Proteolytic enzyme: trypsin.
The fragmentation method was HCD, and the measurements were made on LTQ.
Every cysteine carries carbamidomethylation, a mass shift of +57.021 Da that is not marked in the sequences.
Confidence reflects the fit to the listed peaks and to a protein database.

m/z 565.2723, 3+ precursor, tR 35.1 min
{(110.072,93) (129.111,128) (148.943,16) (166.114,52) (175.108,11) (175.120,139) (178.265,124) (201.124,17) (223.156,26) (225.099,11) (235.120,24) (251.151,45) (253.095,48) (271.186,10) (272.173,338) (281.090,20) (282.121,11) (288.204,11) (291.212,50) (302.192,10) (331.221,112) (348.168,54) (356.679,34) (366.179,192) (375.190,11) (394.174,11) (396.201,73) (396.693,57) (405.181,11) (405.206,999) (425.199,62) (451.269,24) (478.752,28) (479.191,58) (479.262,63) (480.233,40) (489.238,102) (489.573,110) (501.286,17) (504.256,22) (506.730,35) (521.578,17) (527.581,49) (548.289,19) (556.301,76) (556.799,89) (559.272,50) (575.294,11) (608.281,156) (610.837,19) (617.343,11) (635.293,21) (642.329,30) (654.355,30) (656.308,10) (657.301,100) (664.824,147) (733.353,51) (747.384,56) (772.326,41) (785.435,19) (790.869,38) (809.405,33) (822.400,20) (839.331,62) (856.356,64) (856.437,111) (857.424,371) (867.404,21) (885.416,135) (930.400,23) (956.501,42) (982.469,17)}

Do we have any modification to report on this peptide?
No, nothing to report.

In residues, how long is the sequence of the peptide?
Number of residues: 13.

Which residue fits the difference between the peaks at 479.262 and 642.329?
The distance between the peaks is 163.067, which fits the residue mass of tyrosine (Y), 163.063.

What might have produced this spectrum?
  IDHLYQDPHEDRR - 99%

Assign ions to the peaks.
175.120,y1
331.221,y2
166.114,y2^2+
575.294,y4
356.679,y5^2+
809.405,y6
405.206,y6^2+
608.281,y9^2+
664.824,y10^2+
733.353,y11^2+
489.238,y11^3+
790.869,y12^2+
527.581,y12^3+
366.179,b3
479.262,b4
642.329,b5
885.416,b7
982.469,b8
396.201,y6-H2O^2+
396.693,y6-NH3^2+
656.308,y10-NH3^2+
348.168,b3-H2O
867.404,b7-H2O
201.124,a2
451.269,a4
857.424,a7
559.272,parent-H2O^3+
223.156,internal-HL-CO
225.099,internal-DH-CO
235.120,internal-PH
251.151,internal-HL
253.095,internal-DH
479.191,internal-DPHE
635.293,internal-PHEDR
110.072,Imm-H
489.573,y11^3+ 13C